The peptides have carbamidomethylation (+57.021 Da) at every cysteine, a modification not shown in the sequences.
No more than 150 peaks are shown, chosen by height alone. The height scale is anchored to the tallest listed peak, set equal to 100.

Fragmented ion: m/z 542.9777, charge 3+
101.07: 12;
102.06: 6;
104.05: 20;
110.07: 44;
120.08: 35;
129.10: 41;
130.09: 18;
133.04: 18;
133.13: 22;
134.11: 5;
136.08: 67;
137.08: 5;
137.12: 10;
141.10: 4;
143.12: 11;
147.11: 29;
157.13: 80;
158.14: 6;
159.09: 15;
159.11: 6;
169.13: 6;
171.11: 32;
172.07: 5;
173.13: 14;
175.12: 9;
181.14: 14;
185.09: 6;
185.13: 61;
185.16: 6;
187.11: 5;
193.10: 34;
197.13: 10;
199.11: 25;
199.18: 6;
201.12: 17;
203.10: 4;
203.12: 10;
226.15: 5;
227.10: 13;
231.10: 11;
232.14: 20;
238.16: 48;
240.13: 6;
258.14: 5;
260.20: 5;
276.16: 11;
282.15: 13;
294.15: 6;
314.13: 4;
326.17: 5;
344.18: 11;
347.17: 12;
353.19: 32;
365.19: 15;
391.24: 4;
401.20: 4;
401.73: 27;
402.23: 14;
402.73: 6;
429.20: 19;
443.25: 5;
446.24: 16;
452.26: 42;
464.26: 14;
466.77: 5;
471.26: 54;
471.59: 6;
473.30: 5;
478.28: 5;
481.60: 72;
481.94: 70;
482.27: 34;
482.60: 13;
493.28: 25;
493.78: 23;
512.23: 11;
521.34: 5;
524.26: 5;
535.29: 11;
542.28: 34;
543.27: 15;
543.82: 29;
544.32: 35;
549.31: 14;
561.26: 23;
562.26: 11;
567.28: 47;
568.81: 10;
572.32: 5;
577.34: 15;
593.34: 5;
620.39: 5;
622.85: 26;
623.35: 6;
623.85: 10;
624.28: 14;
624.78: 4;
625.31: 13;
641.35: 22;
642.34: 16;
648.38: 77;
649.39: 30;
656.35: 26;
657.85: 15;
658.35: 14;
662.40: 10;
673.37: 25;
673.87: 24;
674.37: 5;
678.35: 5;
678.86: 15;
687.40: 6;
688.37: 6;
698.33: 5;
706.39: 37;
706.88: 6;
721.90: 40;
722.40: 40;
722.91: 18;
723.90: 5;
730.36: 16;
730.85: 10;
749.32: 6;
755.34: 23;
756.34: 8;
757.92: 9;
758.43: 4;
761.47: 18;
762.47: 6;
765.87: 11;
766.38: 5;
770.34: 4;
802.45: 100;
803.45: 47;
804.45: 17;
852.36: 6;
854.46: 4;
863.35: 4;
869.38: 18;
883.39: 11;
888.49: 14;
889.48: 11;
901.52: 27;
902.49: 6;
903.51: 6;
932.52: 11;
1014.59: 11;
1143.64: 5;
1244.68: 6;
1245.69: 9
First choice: IAPTTELVPKGEMIK [99%]
Modifications: none
Molecular formula: C73H127N17O22S
Calculated mass: 1625.9062 Da
Protein match: Intermembrane lipid transfer protein VPS13A (VPS13A, Q96RL7)
Taxon: Homo sapiens
Order not fixed by the main ion series: I1-A2, P9-E12
Peak labels: y7+ (802.45), a2+ (157.13), y13+++ (481.60), y13+++ 13C (481.94), b2+ (185.13), y7+ 13C (803.45), y1-H2O+ (129.10), y13++ 13C (722.40), y13++ (721.90), y13+++ 13C2 (482.27), y1+ (147.11), y8+ (901.52), y7++ (401.73), internal PKGEMI (656.35), y11++ (622.85), y12++ (673.37), y12++ 13C (673.87), internal PTTELV (641.35), imm. M (104.05), internal PTTE (429.20), y1-NH3+ (130.09), y13++ 13C2 (722.91), y7+ 13C2 (804.45), y7++ 13C (402.23), y13+++ 13C3 (482.60), y9+ (1014.59), internal TEL (344.18), imm. E (102.06), y7++ 13C2 (402.73), y6-NH3+ (688.37), a2+ 13C (158.14), y11+ (1244.68), internal TEL-H2O (326.17), internal TELV (443.25), y10+ (1143.64), y12++ 13C2 (674.37), y2+ (260.20), y10++ (572.32), y3+ (391.24)

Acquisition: Sample origin: Homo sapiens. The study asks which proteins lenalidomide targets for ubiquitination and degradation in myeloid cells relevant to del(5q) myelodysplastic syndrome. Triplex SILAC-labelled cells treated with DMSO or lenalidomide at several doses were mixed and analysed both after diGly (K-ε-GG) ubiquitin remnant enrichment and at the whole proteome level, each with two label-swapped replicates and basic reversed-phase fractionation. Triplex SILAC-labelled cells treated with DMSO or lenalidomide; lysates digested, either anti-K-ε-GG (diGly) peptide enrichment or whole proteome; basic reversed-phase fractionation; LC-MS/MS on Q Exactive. The sample: extract: whole proteome; method: triplex SILAC (light/medium/heavy), basic reversed-phase fractionation, Q Exactive; silac mix: light DMSO, medium lenalidomide 1 uM, heavy lenalidomide 10 uM; fraction: 08. Digest: trypsin. Tandem mass spectra were obtained by HCD.